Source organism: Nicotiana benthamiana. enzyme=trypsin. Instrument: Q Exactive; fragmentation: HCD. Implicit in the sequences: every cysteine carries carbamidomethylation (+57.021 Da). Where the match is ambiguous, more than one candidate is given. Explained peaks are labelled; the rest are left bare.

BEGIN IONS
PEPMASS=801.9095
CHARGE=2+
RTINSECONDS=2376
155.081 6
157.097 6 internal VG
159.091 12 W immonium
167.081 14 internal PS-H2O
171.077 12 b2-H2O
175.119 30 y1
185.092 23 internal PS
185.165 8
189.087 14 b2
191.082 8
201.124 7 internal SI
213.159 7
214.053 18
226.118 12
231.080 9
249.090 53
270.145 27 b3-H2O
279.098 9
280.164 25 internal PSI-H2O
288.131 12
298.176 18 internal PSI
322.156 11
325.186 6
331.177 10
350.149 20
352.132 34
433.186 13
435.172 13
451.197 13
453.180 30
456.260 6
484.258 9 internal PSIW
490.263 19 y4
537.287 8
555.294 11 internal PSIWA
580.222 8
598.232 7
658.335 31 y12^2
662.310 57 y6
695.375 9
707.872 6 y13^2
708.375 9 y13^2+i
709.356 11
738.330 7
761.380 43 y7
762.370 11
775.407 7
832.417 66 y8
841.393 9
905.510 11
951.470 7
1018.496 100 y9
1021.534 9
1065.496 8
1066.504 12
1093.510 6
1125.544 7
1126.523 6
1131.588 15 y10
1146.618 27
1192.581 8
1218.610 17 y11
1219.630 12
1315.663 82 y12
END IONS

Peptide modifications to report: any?
None.

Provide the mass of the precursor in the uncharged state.
The value is 1601.804 Da, the product of (m/z − 1.00728) and 2.

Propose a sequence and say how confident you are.
TSVPSIWAVGDVTDR
Posterior probability: 0.99
Competing matches: none close

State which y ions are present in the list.
y1, y4, y6, y7, y8, y9, y10, y11, y12 and y13.

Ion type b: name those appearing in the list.
b2.

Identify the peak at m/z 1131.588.
The peak at m/z 1131.588 is the ion y10, which here means the last 10 residues (IWAVGDVTDR), charge 1+.